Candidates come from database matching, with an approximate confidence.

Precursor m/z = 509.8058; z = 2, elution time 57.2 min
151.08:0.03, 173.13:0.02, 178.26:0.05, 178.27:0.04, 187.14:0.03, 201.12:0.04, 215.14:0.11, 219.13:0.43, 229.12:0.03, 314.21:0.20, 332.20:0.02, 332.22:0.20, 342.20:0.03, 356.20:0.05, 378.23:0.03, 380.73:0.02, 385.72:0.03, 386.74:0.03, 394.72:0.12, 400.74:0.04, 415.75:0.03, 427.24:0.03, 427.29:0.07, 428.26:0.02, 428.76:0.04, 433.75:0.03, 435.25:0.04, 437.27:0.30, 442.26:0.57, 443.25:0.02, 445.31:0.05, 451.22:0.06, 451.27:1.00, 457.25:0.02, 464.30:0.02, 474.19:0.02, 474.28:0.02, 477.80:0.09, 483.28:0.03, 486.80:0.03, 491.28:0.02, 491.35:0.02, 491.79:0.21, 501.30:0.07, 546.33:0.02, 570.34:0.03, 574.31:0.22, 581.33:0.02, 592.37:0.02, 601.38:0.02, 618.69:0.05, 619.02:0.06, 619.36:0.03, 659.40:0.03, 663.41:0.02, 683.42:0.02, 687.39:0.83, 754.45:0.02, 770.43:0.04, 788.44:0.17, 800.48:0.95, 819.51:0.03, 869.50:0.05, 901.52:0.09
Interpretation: AQRAFILTV
Estimated probability: 99%
Runners-up: none close
PTMs: none; Formula: C47H79N13O12; Calculated monoisotopic mass: 1017.5971 Da; Intensity explained: 72%; Bonds covered: 8 of 8; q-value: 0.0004; From protein: Calcineurin-binding protein cabin-1 (CABIN1, Q9Y6J0); Taxon: Homo sapiens; Order taken from the database: none
Matched peaks:
187.14	LT-CO internal
201.12	y2-H2O+
215.14	LT internal
219.13	y2+
314.21	y3-H2O+
332.20	AFI internal
332.22	y3+
356.20	b3+
400.74	b7++
427.24	b4+
427.29	y4-H2O+
442.26	b8-H2O++
445.31	y4+
451.27	b8++
474.28	y8++
574.31	b5+
592.37	y5+
659.40	a6+
663.41	y6+
687.39	b6+
800.48	b7+
819.51	y7+
901.52	b8+

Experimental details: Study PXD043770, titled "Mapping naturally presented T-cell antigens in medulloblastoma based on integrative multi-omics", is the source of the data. Sample source (organism): Homo sapiens. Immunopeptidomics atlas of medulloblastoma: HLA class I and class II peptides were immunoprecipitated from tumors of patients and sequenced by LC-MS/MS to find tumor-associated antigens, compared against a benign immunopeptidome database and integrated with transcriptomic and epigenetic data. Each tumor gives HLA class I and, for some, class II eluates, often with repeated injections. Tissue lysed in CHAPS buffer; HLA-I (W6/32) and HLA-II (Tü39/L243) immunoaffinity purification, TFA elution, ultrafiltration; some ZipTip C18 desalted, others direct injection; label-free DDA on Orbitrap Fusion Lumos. Sample details: material: brain tumor tissue; clinical group: medulloblastoma; extract: HLA class I immunoprecipitation (W6/32). Enzyme: none (no digestion step). MS2 spectra: CID, acquired on Orbitrap Fusion Lumos.